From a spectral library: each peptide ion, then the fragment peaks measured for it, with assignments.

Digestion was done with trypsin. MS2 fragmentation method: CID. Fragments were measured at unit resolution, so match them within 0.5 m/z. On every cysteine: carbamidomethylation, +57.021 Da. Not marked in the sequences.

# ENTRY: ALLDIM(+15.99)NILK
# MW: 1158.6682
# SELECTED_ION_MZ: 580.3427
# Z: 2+
mz | Intensity | ion
185.08 | 8 | 
232.10 | 8 | 
248.96 | 4 | 
252.96 | 5 | 
260.07 | 8 | y2
298.15 | 5 | 
413.09 | 8 | b4
463.63 | 13 | 
468.08 | 4 | 
479.22 | 4 | 
480.09 | 7 | 
487.34 | 10 | 
488.28 | 100 | y8(2+)
489.20 | 14 | 
513.24 | 4 | 
514.63 | 6 | 
516.70 | 5 | 
522.28 | 4 | 
526.04 | 11 | b5
536.90 | 5 | 
540.83 | 8 | 
542.12 | 6 | 
545.02 | 8 | 
548.25 | 7 | 
554.75 | 6 | 
555.70 | 7 | 
557.02 | 7 | 
558.24 | 9 | 
560.24 | 6 | 
560.90 | 5 | 
561.88 | 10 | 
562.95 | 12 | 
563.88 | 14 | 
565.09 | 19 | 
566.01 | 10 | 
567.73 | 18 | 
568.38 | 5 | 
569.10 | 10 | 
570.62 | 25 | 
571.57 | 14 | 
572.45 | 53 | 
574.32 | 12 | 
602.12 | 7 | 
602.96 | 5 | 
634.08 | 18 | y5
635.09 | 7 | y5 isotope
638.93 | 6 | 
673.16 | 5 | b6
701.18 | 5 | 
745.88 | 42 | 
746.98 | 24 | 
748.06 | 9 | 
796.21 | 6 | 
813.38 | 5 | 
862.18 | 33 | y7
863.18 | 18 | y7 isotope
864.17 | 6 | 
900.17 | 9 | b8
975.18 | 24 | y8
976.25 | 14 | y8 isotope
977.27 | 7 | 
993.19 | 4 | 
1013.33 | 12 | b9
1014.21 | 5 | b9 isotope
END
How sure: near certain

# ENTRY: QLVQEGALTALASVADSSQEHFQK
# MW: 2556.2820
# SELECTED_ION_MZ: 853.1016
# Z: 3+
mz | Intensity | ion
451.92 | 5 | 
495.73 | 8 | y8(2+)
497.21 | 6 | 
559.10 | 6 | y4
581.03 | 15 | 
589.38 | 9 | 
633.25 | 6 | 
638.25 | 10 | b6-NH3 or y11(2+)
708.98 | 9 | 
716.59 | 5 | 
733.89 | 39 | 
735.20 | 5 | 
739.81 | 28 | y21(3+)
740.70 | 7 | 
772.76 | 13 | 
773.47 | 16 | 
774.19 | 8 | y14(2+)
796.61 | 7 | 
804.37 | 8 | 
809.89 | 9 | y15(2+)
811.10 | 8 | 
813.53 | 16 | 
817.44 | 5 | 
822.38 | 6 | b8-NH3
826.11 | 14 | 
827.33 | 12 | 
829.10 | 12 | 
830.29 | 6 | 
835.15 | 19 | 
836.16 | 17 | 
840.97 | 14 | 
841.81 | 36 | 
846.71 | 31 | 
847.62 | 9 | 
859.74 | 7 | 
916.32 | 33 | y17(2+)
917.16 | 22 | 
951.74 | 12 | 
952.51 | 10 | 
976.22 | 6 | 
980.09 | 29 | 
981.04 | 100 | 
982.05 | 16 | 
990.16 | 6 | 
991.29 | 7 | 
1044.81 | 38 | y20(2+)
1045.81 | 32 | 
1046.70 | 10 | 
1051.48 | 7 | 
1100.31 | 8 | 
1101.21 | 11 | 
1105.96 | 6 | 
1108.73 | 39 | y21(2+)
1109.64 | 34 | 
1147.08 | 10 | 
1148.14 | 17 | 
1158.39 | 17 | y22(2+) or y10-H2O
1159.15 | 30 | 
1159.90 | 12 | 
1176.24 | 7 | 
1178.21 | 6 | 
1197.48 | 6 | 
1198.35 | 6 | 
1206.20 | 8 | 
END
How sure: near certain